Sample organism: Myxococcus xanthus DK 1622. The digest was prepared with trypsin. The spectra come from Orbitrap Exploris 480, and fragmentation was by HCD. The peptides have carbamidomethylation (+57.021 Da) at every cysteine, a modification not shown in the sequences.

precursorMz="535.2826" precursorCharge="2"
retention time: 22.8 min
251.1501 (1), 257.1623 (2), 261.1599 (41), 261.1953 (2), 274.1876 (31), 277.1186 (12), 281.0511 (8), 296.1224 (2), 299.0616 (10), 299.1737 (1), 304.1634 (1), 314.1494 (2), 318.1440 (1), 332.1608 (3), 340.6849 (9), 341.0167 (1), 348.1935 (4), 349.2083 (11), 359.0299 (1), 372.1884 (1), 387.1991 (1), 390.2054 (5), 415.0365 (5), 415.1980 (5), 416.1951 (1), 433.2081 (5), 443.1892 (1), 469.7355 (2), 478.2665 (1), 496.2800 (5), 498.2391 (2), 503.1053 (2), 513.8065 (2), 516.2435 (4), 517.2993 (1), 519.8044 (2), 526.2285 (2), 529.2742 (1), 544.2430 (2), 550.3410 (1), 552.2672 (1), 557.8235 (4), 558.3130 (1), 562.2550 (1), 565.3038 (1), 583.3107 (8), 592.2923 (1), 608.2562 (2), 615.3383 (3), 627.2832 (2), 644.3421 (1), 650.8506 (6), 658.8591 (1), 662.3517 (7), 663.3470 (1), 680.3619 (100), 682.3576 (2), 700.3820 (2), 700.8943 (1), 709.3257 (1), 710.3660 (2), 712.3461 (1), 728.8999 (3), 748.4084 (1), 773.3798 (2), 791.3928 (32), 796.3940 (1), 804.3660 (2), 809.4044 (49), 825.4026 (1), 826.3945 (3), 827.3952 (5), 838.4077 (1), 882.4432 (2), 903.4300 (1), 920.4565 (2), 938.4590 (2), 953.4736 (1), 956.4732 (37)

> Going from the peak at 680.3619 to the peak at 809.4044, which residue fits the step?
Subtraction gives 129.0425, which matches the residue mass of glutamate (E) (129.0426).

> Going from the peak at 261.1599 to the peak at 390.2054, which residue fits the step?
Gap: 129.0455 | Match: glutamate (E) | Residue mass: 129.0426

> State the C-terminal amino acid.
Lysine [K].

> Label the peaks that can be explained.
| m/z | ion |
|---|---|
| 349.21 | y3+ +TTK |
| 496.28 | y4+ +F |
| 583.31 | y5+ +S |
| 680.36 | y6+ +P |
| 340.68 | y6++ |
| 809.40 | y7+ +E |
| 956.47 | y8+ +F |
| 261.16 | b2+ +IF |
| 390.21 | b3+ +E |
| 478.27 | y4-H2O+ |
| 565.30 | y5-H2O+ |
| 662.35 | y6-H2O+ |
| 791.39 | y7-H2O+ |
| 938.46 | y8-H2O+ |
| 469.74 | y8-H2O++ |
| 372.19 | b3-H2O+ |
| 277.12 | int. FE |
| 314.15 | int. PSF-H2O |
| 332.16 | int. PSF |
| 433.21 | int. PSFT |

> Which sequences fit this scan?
IFEPSFTTK
Confidence: 99%

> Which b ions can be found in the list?
b2 and b3.